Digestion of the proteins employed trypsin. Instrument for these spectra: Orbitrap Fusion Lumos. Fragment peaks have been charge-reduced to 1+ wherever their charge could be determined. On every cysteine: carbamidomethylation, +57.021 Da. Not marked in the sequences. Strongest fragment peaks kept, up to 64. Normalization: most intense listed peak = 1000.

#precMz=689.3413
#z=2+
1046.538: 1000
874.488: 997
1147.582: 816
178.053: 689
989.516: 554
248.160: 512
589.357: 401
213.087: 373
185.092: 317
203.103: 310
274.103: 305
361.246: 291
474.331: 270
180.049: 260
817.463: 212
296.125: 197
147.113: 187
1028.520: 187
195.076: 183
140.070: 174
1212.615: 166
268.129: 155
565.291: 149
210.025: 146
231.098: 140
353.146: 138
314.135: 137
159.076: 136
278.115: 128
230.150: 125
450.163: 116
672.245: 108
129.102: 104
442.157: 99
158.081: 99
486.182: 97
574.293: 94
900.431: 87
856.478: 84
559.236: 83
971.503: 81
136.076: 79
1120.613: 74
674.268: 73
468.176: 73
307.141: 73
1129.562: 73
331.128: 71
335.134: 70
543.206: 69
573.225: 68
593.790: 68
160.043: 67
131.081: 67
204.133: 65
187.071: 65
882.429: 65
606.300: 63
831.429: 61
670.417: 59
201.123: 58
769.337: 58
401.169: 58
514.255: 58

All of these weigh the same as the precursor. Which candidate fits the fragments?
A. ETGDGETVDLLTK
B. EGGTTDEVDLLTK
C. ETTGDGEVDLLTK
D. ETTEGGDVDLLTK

ETTGDGEVDLLTK (C). b and y ions with a match: 8 for A, 7 for B, 12 for C and 9 for D.

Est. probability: 99%
Peak identities: 1046.538 (y10), 874.488 (y8), 1147.582 (y11), 989.516 (y9), 248.160 (y2), 589.357 (y5), 213.087 (b2-H2O), 203.103 (a2), 274.103 (int. TGD), 361.246 (y3), 474.331 (y4), 817.463 (y7), 147.113 (y1), 1028.520 (y10-H2O), 565.291 (y11-H2O^2), 231.098 (b2), 314.135 (b3-H2O), 159.076 (int. TG), 230.150 (y2-H2O), 672.245 (b7-H2O), 129.102 (y1-H2O), 486.182 (b5-H2O), 574.293 (y11^2), 856.478 (y8-H2O), 971.503 (y9-H2O), 1129.562 (y11-H2O), 543.206 (b6-H2O), 131.081 (int. TG-CO), 187.071 (int. GE), 670.417 (y6-H2O), 401.169 (int. DGEV)